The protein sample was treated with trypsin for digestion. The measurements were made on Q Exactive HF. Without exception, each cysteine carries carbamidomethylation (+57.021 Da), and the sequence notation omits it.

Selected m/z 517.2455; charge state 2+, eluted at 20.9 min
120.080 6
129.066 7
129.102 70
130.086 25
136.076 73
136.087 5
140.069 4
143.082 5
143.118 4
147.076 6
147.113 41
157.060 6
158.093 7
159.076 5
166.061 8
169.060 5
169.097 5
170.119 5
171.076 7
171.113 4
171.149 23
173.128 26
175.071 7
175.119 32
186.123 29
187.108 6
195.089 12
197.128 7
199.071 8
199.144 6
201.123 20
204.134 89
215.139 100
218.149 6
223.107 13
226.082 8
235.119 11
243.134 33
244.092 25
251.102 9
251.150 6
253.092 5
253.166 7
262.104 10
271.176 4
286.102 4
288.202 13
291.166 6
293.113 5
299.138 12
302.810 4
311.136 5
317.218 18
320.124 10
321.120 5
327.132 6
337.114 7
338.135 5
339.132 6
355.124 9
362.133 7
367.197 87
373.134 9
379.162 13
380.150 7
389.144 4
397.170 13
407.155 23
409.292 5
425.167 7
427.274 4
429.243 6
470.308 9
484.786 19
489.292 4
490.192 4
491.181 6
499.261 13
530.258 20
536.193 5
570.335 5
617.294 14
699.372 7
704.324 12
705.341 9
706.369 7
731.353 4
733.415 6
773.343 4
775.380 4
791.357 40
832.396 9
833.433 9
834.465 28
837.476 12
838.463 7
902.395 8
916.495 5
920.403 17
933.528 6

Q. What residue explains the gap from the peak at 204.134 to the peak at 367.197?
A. The two peaks differ by 163.063; this matches tyrosine (Y), residue mass 163.063.

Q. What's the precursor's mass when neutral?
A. Neutral mass = 2 × (m/z − 1.00728) = 1032.476 Da.

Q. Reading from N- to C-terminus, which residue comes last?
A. K, lysine.

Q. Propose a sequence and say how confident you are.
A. IESSSYYGK
Confidence: 99%

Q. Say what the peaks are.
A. 129.102: y1-H2O+, 130.086: y1-NH3+, 136.076: Y immonium, 147.076: int SS-CO, 147.113: y1+, 157.060: int SS-H2O, 175.071: int SS, 186.123: y2-H2O+, 187.108: y2-NH3+, 204.134: y2+, 215.139: a2+, 223.107: int SY-CO, 243.134: b2+, 244.092: int SSS-H2O, 251.102: int SY, 262.104: int SSS, 299.138: int YY-CO, 320.124: int SSY-H2O, 327.132: int YY, 338.135: int SSY, 367.197: y3+, 425.167: int SSSY, 530.258: y4+, 617.294: y5+, 704.324: y6+, 773.343: y7-H2O+, 791.357: y7+, 902.395: y8-H2O+, 920.403: y8+

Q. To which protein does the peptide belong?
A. Bifunctional polymyxin resistance protein ArnA (arnA, B4ETL7, Proteus mirabilis), residues 603 to 611.